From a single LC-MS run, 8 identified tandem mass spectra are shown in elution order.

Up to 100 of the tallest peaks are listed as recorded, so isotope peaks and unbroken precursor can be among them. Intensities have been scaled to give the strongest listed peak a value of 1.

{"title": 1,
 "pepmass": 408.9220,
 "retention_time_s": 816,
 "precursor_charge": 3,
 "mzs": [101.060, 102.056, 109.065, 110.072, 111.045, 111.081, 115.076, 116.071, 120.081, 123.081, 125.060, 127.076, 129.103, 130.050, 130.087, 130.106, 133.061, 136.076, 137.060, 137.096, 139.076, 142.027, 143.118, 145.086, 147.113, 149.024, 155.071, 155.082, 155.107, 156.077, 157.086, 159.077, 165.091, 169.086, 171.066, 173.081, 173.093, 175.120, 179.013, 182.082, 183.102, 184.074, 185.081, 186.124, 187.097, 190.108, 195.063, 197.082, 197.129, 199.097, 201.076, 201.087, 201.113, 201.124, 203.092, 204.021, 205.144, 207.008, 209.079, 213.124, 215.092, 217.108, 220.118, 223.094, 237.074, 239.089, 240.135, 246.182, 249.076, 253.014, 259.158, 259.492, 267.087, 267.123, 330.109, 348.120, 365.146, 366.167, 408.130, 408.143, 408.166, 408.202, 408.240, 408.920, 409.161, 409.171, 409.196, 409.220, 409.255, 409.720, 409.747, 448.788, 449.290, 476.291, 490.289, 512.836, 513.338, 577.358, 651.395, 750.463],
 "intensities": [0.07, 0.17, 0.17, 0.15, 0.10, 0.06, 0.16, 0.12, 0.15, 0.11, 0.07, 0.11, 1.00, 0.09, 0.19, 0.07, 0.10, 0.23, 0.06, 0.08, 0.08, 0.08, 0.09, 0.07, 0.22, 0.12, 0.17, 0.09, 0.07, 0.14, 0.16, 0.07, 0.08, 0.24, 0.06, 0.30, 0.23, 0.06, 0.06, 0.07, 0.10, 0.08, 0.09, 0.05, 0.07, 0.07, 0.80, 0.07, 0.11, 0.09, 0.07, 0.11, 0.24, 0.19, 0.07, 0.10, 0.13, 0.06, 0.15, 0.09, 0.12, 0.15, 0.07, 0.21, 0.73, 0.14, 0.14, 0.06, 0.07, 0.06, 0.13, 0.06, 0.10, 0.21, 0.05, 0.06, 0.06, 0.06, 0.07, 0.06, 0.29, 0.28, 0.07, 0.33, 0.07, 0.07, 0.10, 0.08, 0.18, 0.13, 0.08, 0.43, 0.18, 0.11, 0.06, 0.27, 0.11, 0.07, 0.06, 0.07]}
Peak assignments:
y1 +K: 147.11
y2 +V: 246.18
y8++: 448.79
y9++ +K: 512.84
y10++ +E: 577.36
b2 +AE: 201.09
b9++: 490.29
y1-H2O: 129.10
y1-NH3: 130.09
a2: 173.09
precursor+++: 408.92
imm E: 102.06
y1-H2O iso1: 130.11
y8++ iso1: 449.29
y9++ iso1: 513.34
Top candidate: AEKPLRNGLVK - 0.90
Molecular formula: C54H97N17O15
Precursor mass error: +7.5 ppm
Bonds covered: 5 of 10
From protein: Ceramide synthase 1 (Cers1, P27545)
Location: 336-346

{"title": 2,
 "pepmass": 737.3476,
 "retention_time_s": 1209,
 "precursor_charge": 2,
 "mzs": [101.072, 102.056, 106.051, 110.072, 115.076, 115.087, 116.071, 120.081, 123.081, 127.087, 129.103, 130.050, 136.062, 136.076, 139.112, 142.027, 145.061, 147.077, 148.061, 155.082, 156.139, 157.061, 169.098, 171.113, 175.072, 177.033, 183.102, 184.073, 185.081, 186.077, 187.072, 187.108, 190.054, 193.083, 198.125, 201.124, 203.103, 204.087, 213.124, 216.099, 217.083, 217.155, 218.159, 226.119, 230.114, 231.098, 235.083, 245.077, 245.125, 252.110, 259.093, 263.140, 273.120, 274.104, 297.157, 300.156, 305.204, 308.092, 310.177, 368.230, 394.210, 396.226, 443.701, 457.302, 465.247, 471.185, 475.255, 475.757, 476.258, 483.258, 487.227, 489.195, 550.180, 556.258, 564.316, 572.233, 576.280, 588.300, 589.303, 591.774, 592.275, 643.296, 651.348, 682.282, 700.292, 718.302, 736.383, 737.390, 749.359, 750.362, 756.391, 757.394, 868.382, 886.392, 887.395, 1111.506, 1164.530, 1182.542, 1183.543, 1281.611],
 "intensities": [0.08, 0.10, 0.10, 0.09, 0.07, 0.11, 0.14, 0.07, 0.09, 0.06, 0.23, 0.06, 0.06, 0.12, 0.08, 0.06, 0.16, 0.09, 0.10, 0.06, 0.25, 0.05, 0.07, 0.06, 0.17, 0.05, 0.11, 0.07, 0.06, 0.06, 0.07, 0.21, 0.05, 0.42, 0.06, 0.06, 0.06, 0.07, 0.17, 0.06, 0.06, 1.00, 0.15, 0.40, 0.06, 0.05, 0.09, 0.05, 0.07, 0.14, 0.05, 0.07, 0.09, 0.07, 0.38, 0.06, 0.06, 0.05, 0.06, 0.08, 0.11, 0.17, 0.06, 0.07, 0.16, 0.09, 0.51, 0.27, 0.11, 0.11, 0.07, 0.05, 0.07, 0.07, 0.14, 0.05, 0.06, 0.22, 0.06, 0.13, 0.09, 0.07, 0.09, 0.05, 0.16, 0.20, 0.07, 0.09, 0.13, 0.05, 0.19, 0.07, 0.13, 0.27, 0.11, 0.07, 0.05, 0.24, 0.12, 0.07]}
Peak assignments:
y1 +S: 106.05
y2 +S: 193.08
y6: 588.30
y8 +PA: 756.39
b2 +GS: 145.06
b4 +GA: 273.12
b6 +SE: 489.20
b8 +TQ: 718.30
b10 +PA: 886.39
b12 +PQ: 1111.51
b13 +A: 1182.54
b14 +V: 1281.61
y2-H2O: 175.07
b3-H2O: 184.07
b6-H2O: 471.19
b7-H2O: 572.23
b8-H2O: 700.29
b10-H2O: 868.38
b13-H2O: 1164.53
a4: 245.13
internal SGA: 216.10
internal QPA: 297.16
internal QPAP: 394.21
internal PQAV: 396.23
internal PAPQA: 465.25
internal PQAVS: 483.26
internal PAPQAV: 564.32
imm Q: 101.07
imm E: 102.06
y6 iso1: 589.30
y8 iso1: 757.39
b10 iso1: 887.40
b13 iso1: 1183.54
Top candidate: GSGASETQPAPQAVSS - 0.99
Molecular formula: C59H96N18O26
Precursor mass error: +4.3 ppm
Bonds covered: 9 of 15
From protein: Clathrin coat assembly protein AP180 (Snap91, Q61548)
Location: 645-660

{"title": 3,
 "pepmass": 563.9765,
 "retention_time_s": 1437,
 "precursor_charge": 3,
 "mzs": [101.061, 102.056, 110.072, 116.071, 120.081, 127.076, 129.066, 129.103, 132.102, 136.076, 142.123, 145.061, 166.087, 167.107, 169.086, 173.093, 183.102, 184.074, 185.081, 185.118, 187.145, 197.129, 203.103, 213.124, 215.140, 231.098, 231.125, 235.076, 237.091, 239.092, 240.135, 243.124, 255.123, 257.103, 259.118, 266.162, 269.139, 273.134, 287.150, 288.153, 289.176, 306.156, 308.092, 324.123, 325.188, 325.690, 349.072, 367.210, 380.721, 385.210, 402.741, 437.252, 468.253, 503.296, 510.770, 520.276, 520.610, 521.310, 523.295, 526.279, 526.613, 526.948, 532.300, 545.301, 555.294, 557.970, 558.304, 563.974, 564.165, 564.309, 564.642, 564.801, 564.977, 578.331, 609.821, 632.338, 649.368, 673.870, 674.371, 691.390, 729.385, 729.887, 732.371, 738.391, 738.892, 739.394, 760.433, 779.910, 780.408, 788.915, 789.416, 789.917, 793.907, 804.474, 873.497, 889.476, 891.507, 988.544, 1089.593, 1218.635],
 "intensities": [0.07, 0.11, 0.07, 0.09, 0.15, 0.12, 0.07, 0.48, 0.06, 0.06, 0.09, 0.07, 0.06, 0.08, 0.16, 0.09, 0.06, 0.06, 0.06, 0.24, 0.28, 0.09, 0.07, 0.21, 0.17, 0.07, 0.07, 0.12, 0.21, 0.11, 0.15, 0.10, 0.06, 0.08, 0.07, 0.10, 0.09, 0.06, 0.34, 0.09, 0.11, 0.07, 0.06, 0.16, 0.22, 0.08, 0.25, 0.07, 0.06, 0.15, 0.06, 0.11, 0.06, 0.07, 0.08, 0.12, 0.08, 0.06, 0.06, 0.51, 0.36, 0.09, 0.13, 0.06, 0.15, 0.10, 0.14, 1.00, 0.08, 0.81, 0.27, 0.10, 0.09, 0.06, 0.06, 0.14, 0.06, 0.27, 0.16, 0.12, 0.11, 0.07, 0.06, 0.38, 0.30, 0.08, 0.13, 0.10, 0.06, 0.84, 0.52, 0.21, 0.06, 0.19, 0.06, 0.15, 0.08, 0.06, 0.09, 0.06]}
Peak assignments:
y1 +I: 132.10
y4 +RQS: 503.30
y5 +E: 632.34
y6 +K: 760.43
y6++: 380.72
y7 +E: 889.48
y8 +V: 988.54
y9 +T: 1089.59
y9++: 545.30
y10 +E: 1218.64
y10++: 609.82
y11++ +K: 673.87
y12++ +E: 738.39
y13++ +T: 788.92
y13+++: 526.28
b2 +IT: 215.14
b13++: 779.91
y12-H2O++: 729.39
b2-H2O: 197.13
a2: 187.15
precursor-H2O+++: 557.97
precursor+++: 563.97
imm E: 102.06
y13+++ iso1: 526.61
y13+++ iso2: 526.95
precursor-H2O+++ iso1: 558.30
precursor+++ iso1: 564.31
precursor+++ iso2: 564.64
precursor+++ iso3: 564.98
y11++ iso1: 674.37
y12-H2O++ iso1: 729.89
y12++ iso1: 738.89
y12++ iso2: 739.39
b13++ iso1: 780.41
y13++ iso1: 789.42
y13++ iso2: 789.92
Top candidate: ITEKETVEKERQSI - 0.99
Molecular formula: C71H124N20O27
Precursor mass error: +7.8 ppm
Bonds covered: 11 of 13
From protein: Secretogranin-3 (Scg3, P47867)
Location: 84-97

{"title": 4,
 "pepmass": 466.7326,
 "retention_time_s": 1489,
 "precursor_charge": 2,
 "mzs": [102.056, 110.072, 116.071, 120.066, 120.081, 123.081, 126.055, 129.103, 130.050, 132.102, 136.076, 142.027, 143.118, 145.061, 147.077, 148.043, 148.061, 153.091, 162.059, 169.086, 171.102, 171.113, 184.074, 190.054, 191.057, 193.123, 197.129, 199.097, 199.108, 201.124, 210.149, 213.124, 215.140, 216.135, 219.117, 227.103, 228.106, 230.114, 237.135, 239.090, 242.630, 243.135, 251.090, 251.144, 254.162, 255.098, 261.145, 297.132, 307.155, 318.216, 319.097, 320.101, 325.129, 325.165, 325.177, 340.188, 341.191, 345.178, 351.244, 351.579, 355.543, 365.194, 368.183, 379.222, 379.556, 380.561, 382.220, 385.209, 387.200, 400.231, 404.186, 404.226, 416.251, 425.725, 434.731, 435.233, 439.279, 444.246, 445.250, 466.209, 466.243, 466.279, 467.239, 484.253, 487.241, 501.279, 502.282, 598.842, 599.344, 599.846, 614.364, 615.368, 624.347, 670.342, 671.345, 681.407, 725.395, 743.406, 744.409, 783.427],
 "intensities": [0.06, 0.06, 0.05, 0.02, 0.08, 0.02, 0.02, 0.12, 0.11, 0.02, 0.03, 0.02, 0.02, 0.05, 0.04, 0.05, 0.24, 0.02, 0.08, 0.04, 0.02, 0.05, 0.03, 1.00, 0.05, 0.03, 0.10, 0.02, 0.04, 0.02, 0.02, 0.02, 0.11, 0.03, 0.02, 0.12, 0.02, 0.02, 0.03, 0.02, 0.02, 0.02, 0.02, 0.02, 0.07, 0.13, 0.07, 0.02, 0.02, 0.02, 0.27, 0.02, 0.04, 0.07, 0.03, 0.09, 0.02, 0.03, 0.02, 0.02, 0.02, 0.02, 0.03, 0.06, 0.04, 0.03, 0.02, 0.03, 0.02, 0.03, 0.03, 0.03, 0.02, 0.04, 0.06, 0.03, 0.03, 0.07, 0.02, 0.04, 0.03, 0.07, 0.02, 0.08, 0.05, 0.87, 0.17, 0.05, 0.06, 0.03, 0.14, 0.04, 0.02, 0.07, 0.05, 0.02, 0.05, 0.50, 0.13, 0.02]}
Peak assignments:
y4: 400.23
y5 +T: 501.28
y5++: 251.14
y6 +I: 614.36
y7 +E: 743.41
b1 +(ac)-M(ox): 190.05
b2 +E: 319.10
y4-H2O: 382.22
y5-NH3: 484.25
y5-NH3++: 242.63
y7-H2O: 725.40
b2-CH4SO: 255.10
b3-CH4SO: 368.18
a1: 162.06
a3: 404.19
precursor-CH4SO++: 434.73
internal TP-CO: 171.11
internal IT-H2O: 197.13
internal TP: 199.11
internal IT: 215.14
internal EI: 243.14
imm E: 102.06
b1 iso1: 191.06
b2 iso1: 320.10
precursor-CH4SO++ iso1: 435.23
y5 iso1: 502.28
y6 iso1: 615.37
y7 iso1: 744.41
Top candidate: (ac)-M(ox)EITPARG - 0.85
Molecular formula: C38H65N11O14S
Precursor mass error: +7.9 ppm
Bonds covered: 4 of 7
From protein: General transcription factor IIH subunit 4 (Gtf2h4, O70422)
Location: 1-8

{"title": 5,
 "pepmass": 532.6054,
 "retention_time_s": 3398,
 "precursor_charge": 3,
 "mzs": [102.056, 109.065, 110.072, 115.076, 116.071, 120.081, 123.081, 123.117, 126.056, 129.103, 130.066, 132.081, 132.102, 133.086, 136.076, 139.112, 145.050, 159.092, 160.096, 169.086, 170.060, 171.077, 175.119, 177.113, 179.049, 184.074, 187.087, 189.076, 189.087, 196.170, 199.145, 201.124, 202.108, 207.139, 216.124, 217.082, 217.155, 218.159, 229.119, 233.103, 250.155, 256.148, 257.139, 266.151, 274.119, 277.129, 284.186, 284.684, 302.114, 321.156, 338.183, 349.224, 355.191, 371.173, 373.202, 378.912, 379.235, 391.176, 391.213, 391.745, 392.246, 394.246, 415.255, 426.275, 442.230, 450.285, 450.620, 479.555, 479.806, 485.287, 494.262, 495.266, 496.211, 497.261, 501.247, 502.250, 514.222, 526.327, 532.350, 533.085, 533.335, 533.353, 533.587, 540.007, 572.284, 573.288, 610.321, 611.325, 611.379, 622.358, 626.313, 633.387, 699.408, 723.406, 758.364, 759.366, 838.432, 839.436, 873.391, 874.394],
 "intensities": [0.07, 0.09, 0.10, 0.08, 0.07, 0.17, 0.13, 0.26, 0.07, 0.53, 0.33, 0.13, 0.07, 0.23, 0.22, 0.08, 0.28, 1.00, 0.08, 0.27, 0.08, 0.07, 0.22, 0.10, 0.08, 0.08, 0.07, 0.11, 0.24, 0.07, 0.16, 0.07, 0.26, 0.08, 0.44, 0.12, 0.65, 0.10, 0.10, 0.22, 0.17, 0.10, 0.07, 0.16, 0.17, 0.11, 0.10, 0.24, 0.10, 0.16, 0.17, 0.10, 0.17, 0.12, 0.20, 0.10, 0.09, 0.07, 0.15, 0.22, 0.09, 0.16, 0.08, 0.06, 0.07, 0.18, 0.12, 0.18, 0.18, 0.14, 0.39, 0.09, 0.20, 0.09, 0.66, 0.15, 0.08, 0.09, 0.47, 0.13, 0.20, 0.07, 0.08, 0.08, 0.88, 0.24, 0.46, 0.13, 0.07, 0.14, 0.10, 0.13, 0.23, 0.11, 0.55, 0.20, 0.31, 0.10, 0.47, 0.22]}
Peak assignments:
y1 +R: 175.12
y2 +Y: 338.18
y3 +Y: 501.25
y4 +A: 572.28
y5 +W: 758.36
y6 +D: 873.39
y10++: 626.31
b2 +SE: 217.08
b4 +KP: 442.23
b6 +PA: 610.32
b7 +I: 723.41
b8 +D: 838.43
y2-NH3: 321.16
y5-NH3++: 371.17
a2: 189.09
internal PPA: 266.15
internal PPAI: 379.24
internal KPPA: 394.25
internal PPAID: 494.26
imm E: 102.06
imm Y: 136.08
imm W: 159.09
imm W iso1: 160.10
internal PPAID iso1: 495.27
y3 iso1: 502.25
y4 iso1: 573.29
b6 iso1: 611.33
y5 iso1: 759.37
b8 iso1: 839.44
y6 iso1: 874.39
Top candidate: SEKPPAIDWAYYR - 0.99
Molecular formula: C75H106N18O21
Precursor mass error: +10.3 ppm
Bonds covered: 10 of 12
From protein: ATP synthase peripheral stalk subunit d, mitochondrial (Atp5pd, Q9DCX2)
Location: 46-58

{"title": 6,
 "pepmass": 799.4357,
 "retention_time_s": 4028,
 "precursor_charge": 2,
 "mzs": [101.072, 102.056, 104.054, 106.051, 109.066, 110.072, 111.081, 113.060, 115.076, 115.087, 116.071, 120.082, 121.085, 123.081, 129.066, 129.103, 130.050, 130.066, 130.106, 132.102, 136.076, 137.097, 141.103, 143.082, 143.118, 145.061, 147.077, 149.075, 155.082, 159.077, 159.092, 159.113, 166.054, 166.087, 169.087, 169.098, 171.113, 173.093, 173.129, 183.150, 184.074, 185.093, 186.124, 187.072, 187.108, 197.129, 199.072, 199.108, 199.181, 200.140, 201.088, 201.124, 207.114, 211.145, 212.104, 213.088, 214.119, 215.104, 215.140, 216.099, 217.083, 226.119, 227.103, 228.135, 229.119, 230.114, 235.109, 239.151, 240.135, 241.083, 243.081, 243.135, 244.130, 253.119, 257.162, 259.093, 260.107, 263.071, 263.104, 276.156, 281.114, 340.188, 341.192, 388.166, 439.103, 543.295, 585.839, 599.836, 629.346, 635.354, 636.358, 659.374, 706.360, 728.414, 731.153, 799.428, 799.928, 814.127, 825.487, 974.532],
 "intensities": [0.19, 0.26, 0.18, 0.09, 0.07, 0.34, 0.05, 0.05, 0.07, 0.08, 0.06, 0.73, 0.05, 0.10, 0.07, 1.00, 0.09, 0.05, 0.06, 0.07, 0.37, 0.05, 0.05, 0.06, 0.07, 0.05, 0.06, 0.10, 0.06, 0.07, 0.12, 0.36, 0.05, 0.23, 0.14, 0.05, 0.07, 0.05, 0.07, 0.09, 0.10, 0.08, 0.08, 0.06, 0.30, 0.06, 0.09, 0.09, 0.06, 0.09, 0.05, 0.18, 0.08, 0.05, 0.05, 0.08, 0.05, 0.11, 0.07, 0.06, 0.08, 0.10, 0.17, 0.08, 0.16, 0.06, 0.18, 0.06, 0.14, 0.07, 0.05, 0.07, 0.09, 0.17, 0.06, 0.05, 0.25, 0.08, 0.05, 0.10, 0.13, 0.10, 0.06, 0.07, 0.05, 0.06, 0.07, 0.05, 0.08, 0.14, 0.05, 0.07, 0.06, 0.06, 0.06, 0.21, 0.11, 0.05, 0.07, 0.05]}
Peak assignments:
y1 +F: 166.09
y2 +S: 253.12
b2 +MQ: 260.11
b3 +Q: 388.17
b5 +KL: 629.35
b6 +V: 728.41
b9++ +DKN: 543.30
b10++ +I: 599.84
y2-H2O: 235.11
b2-NH3: 243.08
precursor++: 799.43
imm Q: 101.07
imm M: 104.05
imm F: 120.08
imm F iso1: 121.09
precursor++ iso1: 799.93
Top candidate: MQQKLVDKNIFSF - 0.90
Molecular formula: C73H116N18O20S
Precursor mass error: +14.7 ppm
Bonds covered: 8 of 12

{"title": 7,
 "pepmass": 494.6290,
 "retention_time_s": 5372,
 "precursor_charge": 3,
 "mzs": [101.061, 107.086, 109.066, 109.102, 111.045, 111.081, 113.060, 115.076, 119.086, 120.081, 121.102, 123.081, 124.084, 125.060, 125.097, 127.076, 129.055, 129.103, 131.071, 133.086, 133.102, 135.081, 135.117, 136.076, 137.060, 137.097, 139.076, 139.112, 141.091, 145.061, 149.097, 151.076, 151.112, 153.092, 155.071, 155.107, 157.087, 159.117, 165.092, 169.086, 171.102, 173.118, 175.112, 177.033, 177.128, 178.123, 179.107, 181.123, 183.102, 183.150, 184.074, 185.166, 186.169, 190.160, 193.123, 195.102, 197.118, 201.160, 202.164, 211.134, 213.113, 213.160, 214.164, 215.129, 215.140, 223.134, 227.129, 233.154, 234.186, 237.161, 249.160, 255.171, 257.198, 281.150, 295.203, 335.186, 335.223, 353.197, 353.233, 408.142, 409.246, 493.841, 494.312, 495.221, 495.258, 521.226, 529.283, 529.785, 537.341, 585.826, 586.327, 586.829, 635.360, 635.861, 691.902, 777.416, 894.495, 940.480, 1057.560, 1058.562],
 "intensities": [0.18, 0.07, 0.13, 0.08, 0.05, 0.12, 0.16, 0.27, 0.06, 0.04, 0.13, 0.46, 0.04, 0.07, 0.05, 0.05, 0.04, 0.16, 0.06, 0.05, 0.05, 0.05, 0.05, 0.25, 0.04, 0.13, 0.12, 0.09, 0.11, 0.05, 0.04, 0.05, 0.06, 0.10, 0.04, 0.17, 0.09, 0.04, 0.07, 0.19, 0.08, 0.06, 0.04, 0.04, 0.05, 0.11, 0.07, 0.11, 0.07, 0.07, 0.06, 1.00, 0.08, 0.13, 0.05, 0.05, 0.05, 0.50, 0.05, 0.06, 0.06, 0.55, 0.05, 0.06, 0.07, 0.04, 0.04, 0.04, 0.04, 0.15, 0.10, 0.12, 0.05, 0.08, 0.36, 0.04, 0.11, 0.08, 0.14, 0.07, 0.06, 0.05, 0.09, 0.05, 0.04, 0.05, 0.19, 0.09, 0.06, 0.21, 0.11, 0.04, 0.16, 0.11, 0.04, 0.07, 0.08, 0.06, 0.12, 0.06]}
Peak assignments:
y2 +YV: 281.15
y3 +K: 409.25
y4 +K: 537.34
y7 +DEI: 894.50
y8 +Y: 1057.56
y8++: 529.28
y9++ +L: 585.83
y10++ +V: 635.36
y11++ +L: 691.90
b2 +VL: 213.16
a2: 185.17
internal YDE: 408.14
internal LYDE: 521.23
imm Y: 136.08
a2 iso1: 186.17
b2 iso1: 214.16
y8++ iso1: 529.79
y9++ iso1: 586.33
y9++ iso2: 586.83
y10++ iso1: 635.86
y8 iso1: 1058.56
Top candidate: VLVLYDEIKKYV - 0.99
Molecular formula: C72H116N14O19
Precursor mass error: +7.4 ppm
Bonds covered: 8 of 11
From protein: ADP/ATP translocase 1 (Slc25a4, P48962)
Location: 287-298

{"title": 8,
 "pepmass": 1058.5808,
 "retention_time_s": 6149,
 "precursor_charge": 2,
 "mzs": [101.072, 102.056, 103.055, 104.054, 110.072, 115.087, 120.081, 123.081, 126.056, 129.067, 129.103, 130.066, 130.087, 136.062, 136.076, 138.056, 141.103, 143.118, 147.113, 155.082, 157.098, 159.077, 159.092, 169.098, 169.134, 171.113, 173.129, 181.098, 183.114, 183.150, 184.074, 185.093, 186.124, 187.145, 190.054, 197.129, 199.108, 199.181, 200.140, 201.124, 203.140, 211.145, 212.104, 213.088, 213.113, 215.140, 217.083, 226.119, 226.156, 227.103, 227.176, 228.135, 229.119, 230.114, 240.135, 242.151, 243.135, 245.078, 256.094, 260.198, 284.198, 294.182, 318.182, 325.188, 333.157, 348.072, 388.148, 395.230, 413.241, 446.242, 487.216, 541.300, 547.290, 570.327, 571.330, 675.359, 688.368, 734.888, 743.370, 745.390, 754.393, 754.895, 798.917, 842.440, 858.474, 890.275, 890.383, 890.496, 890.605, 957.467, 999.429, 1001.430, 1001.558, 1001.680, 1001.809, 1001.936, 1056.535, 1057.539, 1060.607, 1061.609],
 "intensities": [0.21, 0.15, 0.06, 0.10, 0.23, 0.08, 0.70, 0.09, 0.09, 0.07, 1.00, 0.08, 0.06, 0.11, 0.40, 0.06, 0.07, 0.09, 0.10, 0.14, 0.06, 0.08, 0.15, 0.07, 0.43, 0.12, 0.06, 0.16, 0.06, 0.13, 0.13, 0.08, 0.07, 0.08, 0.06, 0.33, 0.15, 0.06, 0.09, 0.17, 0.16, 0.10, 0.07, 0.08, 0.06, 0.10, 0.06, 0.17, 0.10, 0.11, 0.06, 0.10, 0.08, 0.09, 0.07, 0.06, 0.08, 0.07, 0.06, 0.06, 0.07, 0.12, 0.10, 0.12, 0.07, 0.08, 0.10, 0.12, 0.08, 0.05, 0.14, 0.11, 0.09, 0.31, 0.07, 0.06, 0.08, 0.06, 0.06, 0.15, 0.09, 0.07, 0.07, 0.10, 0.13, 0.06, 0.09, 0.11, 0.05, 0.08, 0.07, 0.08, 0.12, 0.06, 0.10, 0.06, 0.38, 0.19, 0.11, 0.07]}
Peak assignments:
y2 +LA: 203.14
y11: 1060.61
b4: 388.15
b5 +V: 487.22
b7 +KQ: 743.37
b8 +V: 842.44
b9 +D: 957.47
b10 +V: 1056.54
b14++: 734.89
b16++ +GA: 798.92
b3-H2O: 256.09
b13-H2O++: 675.36
b15-H2O++: 754.39
imm Q: 101.07
imm F: 120.08
b15-H2O++ iso1: 754.90
b10 iso1: 1057.54
y11 iso1: 1061.61
Top candidate: DSANVKQVDVPTLTGAFGILA - 0.90
Molecular formula: C94H154N24O31
Precursor mass error: +12.2 ppm
Bonds covered: 9 of 20
From protein: ATP synthase F(1) complex subunit delta, mitochondrial (Atp5f1d, Q9D3D9)
Location: 51-71

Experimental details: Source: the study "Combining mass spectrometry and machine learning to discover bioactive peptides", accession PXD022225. The specimen is from Mus musculus. Peptidome map of seven metabolically active mouse tissues (liver, muscle, ileum, brain, pancreas, epididymal and subcutaneous fat) from four diabetes-research mouse groups: leptin receptor-deficient db/db versus db/+ on C57BL/KS, and C57BL/6J on low-fat versus high-fat diet, with 12 animals per group. The data were used to train a machine learning model that ranks candidate bioactive peptides, some of which were then tested for function. Heat-stabilized tissue extracted with 0.5% acetic acid or 6 M urea, 10 kDa MWCO filtration, C8 StageTips, no reduction/alkylation; nano-LC C18 160 min gradient on Q Exactive/QE HF, top6 HCD DDA. The sample: material: brain; strain: C57BL/KS; genotype: Lepr db/+; health: lean control; time: age 15 weeks. No enzymatic digestion preceded the measurement of these peptides. Ion dissociation was performed by HCD.